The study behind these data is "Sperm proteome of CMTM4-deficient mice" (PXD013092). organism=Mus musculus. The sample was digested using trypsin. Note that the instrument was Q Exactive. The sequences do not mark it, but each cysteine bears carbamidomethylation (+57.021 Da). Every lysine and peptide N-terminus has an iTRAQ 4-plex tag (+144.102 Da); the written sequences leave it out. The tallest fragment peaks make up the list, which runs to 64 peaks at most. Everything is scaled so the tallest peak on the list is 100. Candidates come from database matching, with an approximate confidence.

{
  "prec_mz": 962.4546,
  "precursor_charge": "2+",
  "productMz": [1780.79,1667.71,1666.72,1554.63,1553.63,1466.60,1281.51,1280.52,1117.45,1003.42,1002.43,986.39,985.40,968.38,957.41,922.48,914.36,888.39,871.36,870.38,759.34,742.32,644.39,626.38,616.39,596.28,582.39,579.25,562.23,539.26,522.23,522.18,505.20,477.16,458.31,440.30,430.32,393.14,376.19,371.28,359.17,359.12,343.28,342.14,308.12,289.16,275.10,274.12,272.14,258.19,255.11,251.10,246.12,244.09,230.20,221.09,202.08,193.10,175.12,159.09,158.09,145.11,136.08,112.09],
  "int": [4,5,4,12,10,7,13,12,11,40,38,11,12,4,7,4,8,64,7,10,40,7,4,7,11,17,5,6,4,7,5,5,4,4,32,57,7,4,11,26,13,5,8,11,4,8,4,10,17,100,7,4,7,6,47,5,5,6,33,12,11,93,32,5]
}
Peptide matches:
* LISWYDNEYGYSNR (99%)
Mods: only the fixed ones
Elemental formula: C85[13C]3H122N21[15N]O27
Calculated mass: 1922.8921 Da
Mass error: +1.3 ppm
Intensity explained: 89%
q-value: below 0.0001
Order not fixed by the main ion series: none
Ions assigned: Imm-R-NH3 = 112.09 | Imm-Y = 136.08 | intact tag = 145.11 | y_1-NH3 = 158.09 | Imm-W = 159.09 | y_1 = 175.12 | internal YG-CO = 193.10 | internal SN = 202.08 | internal YG = 221.09 | a_1 = 230.20 | internal NE = 244.09 | internal SW-CO = 246.12 | internal YS = 251.10 | b_1 = 258.19 | y_2-NH3 = 272.14 | internal SW = 274.12 | y_2 = 289.16 | internal GYS = 308.12 | a_2 = 343.28 | internal DNE = 359.12 | y_3-NH3 = 359.17 | b_2 = 371.28 | y_3 = 376.19 | internal YDN = 393.14 | a_3 = 430.32 | b_3-H2O = 440.30 | b_3 = 458.31 | internal YDNE = 522.18 | y_4-NH3 = 522.23 | y_4 = 539.26 | y_5-NH3 = 579.25 | y_5 = 596.28 | a_4 = 616.39 | b_4-H2O = 626.38 | b_4 = 644.39 | y_6-NH3 = 742.32 | y_6 = 759.34 | y_7-H2O = 870.38 | y_7-NH3 = 871.36 | y_7 = 888.39 | b_6 = 922.48 | y_8-NH3 = 985.40 | y_8 = 1002.43 | y_9 = 1117.45 | y_10 = 1280.52 | y_10 13C = 1281.51 | y_11 = 1466.60 | y_12 = 1553.63 | y_12 13C = 1554.63 | y_13 = 1666.72 | y_13 13C = 1667.71